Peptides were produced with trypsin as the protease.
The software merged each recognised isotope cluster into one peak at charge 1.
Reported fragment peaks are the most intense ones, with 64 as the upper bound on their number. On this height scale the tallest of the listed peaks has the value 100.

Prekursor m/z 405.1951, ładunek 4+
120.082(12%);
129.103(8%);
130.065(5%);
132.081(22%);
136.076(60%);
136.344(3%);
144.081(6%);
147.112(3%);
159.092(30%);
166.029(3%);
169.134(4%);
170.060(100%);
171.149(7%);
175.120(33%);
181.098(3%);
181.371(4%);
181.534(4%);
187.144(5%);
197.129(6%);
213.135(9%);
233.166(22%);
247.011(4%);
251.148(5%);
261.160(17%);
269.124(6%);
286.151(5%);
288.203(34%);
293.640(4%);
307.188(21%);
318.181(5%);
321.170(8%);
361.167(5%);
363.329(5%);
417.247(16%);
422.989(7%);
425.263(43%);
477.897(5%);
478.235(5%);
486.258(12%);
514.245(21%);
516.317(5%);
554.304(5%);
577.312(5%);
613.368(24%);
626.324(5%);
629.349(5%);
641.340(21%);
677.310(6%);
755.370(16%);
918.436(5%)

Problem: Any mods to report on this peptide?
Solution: No, nothing to report.

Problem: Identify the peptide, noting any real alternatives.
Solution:
* WERPMYNSEHLR (0.99)

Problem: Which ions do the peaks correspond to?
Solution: 136.076 is imm(Y) | 159.092 is imm(W) | 175.120 is y(1) | 213.135 is y(3)^2 | 288.203 is y(2) | 321.170 is y(5)^2 | 425.263 is y(3) | 477.897 is y(11)^3 | 478.235 is y(11)^3+i | 514.245 is internal ERPM | 554.304 is y(4) | 641.340 is y(5) | 755.370 is y(6) | 918.436 is y(7)

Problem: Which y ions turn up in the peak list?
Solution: y1, y2, y3, y4, y5, y6, y7 and y11.

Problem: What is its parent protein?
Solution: Uncharacterized protein LOC113508679 (LOC113508679, A0A7E5X558, Trichoplusia ni), residues 580 to 591 (not unique: other genes encoding it, 1).

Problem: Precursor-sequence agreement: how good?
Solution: Referenced to the computed m/z of 405.1952, the error is -0.3 ppm.

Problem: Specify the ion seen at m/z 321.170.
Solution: m/z: 321.170 | Ion: y(5)^2 | Description: the last 5 residues (SEHLR), charge 2+